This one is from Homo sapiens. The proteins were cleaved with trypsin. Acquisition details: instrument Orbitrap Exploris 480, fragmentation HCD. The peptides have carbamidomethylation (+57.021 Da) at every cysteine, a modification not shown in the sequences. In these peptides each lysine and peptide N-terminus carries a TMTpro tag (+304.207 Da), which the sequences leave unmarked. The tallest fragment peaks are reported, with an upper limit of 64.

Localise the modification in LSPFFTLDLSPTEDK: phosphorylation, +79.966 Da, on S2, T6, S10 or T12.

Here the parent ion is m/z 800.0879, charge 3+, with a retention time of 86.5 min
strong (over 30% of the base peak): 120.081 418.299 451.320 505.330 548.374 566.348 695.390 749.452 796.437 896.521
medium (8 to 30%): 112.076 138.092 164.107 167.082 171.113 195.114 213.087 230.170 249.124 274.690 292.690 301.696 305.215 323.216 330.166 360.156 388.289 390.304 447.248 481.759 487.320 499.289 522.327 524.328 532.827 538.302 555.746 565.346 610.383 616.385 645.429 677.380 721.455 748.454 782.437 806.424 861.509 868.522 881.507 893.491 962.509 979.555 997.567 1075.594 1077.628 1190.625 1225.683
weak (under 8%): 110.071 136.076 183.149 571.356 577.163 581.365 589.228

The modification must be on S10, not on T12, to fit y5++ at 447.248, y4 at 796.437 and y5 at 893.491. Fits S10, not T6: b6 at 997.567 and b8 at 1225.683. When tested against b2 at 505.330, b4 at 749.452 and b5 at 896.521, the placement at S10 holds and the placement at S2 does not. S10 is the site: LSPFFTLDLS(+79.97)PTEDK.

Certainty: confident, 99%
Matched peaks:
| m/z | ion |
|---|---|
| 749.45 | b4 |
| 505.33 | b2 |
| 451.32 | y1 |
| 120.08 | immonium F |
| 418.30 | b1 |
| 566.35 | y2 |
| 896.52 | b5 |
| 796.44 | y4 |
| 695.39 | y3 |
| 997.57 | b6 |
| 1225.68 | b8 |
| 893.49 | y5 |
| 979.56 | b6-H2O |
| 481.76 | y6-H3PO4++ |
| 721.46 | a4 |
| 487.32 | b2-H2O |
| 305.22 | cleaved tag |
| 962.51 | y6-H3PO4 |
| 447.25 | y5++ |
| 868.52 | a5 |
| 1190.63 | y8-H3PO4 |
| 390.30 | a1 |
| 538.30 | y7-H3PO4++ |
| 330.17 | int TLD |
| 677.38 | y3-H2O |
| 249.12 | int FT |
| 1075.59 | y7-H3PO4 |